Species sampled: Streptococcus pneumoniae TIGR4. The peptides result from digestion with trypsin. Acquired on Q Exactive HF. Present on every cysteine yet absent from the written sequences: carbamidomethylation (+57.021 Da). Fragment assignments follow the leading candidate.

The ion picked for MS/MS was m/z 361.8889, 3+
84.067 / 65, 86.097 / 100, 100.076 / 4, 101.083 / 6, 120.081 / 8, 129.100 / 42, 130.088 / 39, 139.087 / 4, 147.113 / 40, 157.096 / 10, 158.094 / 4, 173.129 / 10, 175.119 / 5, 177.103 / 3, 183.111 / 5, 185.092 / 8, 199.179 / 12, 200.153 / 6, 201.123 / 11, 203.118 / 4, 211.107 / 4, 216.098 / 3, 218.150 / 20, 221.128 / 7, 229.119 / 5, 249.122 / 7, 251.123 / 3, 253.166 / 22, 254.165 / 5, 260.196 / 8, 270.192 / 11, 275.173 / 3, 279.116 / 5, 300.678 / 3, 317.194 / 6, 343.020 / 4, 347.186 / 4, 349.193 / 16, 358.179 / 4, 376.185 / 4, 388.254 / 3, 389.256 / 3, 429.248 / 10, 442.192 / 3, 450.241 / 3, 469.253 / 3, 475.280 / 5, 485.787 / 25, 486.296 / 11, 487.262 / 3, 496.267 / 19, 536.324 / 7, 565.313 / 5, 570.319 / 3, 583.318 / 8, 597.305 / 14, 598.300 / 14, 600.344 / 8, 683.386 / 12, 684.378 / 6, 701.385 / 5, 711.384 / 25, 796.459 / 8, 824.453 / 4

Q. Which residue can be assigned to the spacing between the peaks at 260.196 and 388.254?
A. Gap 128.058: glutamine (Q), residue mass 128.059.

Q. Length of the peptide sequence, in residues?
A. Residues: 9.

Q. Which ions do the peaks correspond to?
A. 147.113: y1; 260.196: y2; 388.254: y3; 475.280: y4; 701.385: y6; 429.248: y7²⁺; 485.787: y8²⁺; 824.453: b7; 130.088: y1-NH3; 683.386: y6-H2O; 199.179: a2; 442.192: int. PESQ; 86.097: imm(L/I)

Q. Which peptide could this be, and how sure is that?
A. LIRPESQIK, probability 99%

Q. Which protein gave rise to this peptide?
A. SPFH domain/Band 7 family (SP_2156, A0A0H2US83), residues 82 to 90.